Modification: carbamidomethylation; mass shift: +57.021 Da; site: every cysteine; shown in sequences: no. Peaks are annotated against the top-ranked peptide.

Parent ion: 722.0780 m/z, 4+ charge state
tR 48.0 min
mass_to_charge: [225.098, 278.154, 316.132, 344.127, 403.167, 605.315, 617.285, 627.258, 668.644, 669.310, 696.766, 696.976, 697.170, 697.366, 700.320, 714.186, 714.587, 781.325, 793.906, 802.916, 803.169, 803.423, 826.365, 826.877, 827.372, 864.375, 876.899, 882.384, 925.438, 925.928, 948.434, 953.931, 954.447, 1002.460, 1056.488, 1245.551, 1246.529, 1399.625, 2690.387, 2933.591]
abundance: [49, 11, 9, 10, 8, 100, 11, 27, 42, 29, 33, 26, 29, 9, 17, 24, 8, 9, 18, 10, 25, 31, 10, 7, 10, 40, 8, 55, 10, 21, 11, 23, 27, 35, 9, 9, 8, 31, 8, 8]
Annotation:
278.154 y(2) +MK
605.315 y(5) +PMV
948.434 y(8) +PMD
826.365 y(15)++
876.899 y(16)++ +T
925.438 y(17)++ +P
617.285 y(17)+++
953.931 y(18)++ +G
1002.460 y(19)++ +P
668.644 y(19)+++
1399.625 y(27)++
700.320 y(27)++++
225.098 b(2) +SH
627.258 b(6)
781.325 b(8) +PG
882.384 b(9) +T
925.928 b(19)++
864.375 b(9)-H2O
1246.529 b(25)-NH3++
316.132 int PAM[+15.9949]
344.127 int PMD
403.167 int PAM[+15.9949]S
Best hit: SHPAM[+15.9949]SPGTPGPTMGRSQGSPMDPMVMK, probability 90%
Modified residues: oxidation on M5
Chemical formula: C118H193N35O39S5
Calculated mass: 2884.2798 Da
Explained intensity: 63%
Measured neutral mass: 2884.283 Da

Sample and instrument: The analysed material came from Homo sapiens. Conditions of this sample: strain: U2OS; extract: His10-SUMO-2 conjugate purification (denaturing). Digestion was done with trypsin. Fragmentation = HCD.